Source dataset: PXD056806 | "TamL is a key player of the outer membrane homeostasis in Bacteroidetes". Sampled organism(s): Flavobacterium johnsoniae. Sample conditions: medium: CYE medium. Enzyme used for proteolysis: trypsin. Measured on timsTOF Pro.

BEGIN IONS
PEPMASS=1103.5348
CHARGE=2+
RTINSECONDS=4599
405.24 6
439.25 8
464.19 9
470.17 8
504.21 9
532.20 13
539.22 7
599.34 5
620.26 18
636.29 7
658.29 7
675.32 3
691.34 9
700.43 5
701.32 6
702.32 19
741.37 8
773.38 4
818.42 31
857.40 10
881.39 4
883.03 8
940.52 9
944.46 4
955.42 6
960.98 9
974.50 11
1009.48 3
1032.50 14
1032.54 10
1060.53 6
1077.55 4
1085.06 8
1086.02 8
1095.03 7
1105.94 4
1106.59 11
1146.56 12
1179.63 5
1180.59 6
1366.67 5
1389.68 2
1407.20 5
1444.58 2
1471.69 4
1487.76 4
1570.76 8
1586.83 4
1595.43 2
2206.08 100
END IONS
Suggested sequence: TADNFAVVLENPVAESAAEMK, probability 0.90
Mods: none
Formula: C95H152N24O34S
Calculated mass: 2205.0623 Da
Matched intensity: 33%
Cleavages seen: 6 of 20
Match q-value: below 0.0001
Protein: Phosphatidylglycerol lysyltransferase (SAMN05444388_104400, A0A1M5N2N8)
Residues: 598-618
Protein's organism: Flavobacterium johnsoniae
Interpreted peaks: 532.20: b(5)-NH3, 620.26: b(6), 636.29: y(6), 701.32: b(7)-H2O, 702.32: b(7)-NH3, 818.42: b(8), 1032.50: y(10), 1032.54: a(10), 1060.53: b(10), 1095.03: parent-NH3++, 1146.56: y(11), 1487.76: y(14), 1570.76: b(15), 1586.83: y(15)